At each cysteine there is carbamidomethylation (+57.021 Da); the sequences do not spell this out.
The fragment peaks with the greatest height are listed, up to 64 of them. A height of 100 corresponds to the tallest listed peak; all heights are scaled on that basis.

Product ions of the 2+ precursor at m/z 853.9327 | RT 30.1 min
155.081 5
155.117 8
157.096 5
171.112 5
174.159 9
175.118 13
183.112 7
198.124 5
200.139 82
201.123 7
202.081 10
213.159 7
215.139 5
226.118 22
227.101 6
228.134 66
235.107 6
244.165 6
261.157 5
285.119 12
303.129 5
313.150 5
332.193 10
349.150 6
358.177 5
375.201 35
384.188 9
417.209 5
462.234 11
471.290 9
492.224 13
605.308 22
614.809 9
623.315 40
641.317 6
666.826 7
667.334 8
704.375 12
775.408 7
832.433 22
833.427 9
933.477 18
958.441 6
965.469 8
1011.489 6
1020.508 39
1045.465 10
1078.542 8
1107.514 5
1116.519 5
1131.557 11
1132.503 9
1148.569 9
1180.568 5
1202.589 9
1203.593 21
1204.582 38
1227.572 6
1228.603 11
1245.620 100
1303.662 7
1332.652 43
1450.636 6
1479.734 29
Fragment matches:
332.193 y3
492.224 y4
605.308 y5
704.375 y6
775.408 y7
832.433 y8
933.477 y9
1020.508 y10
1148.569 y11
1245.620 y12
623.315 y12^2
1332.652 y13
666.826 y13^2
1479.734 y14
228.134 b2
375.201 b3
462.234 b4
1131.557 y11-NH3
1228.603 y12-NH3
614.809 y12-NH3^2
358.177 b3-NH3
200.139 a2
171.112 int. AV
198.124 int. PQ-CO
213.159 int. VL
226.118 int. PQ
235.107 int. FS
261.157 int. IF
313.150 int. SPQ
667.334 y13^2 13C
Peptide candidates:
- NIFSPQSTGAVLCGQK: confident
Modifications: only the fixed ones
Molecular formula: C73H119N21O24S
Theoretical neutral mass: 1705.8458 Da
Precursor error: +3.0 ppm
Backbone bonds with an ion: 12 of 15
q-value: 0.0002
Measured neutral mass: 1705.851 Da
Order not fixed by the main ion series: N1-I2, G14-K16
Another precursor seems to contribute: GSLGGGFSSGGFSGGSFSR (2+), giving y1 175.118, y10 958.441, y11 1045.465, y12 1132.503, y16 1450.636

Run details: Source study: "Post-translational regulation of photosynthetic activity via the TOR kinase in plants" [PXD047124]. The sample under study is from Nicotiana benthamiana. Experimental condition: material: leaf; treatment: biotin labelling; time: 2 h; extract: streptavidin enrichment of biotinylated proteins. The digest was prepared with trypsin. Precursors were fragmented using HCD; instrument: Q Exactive.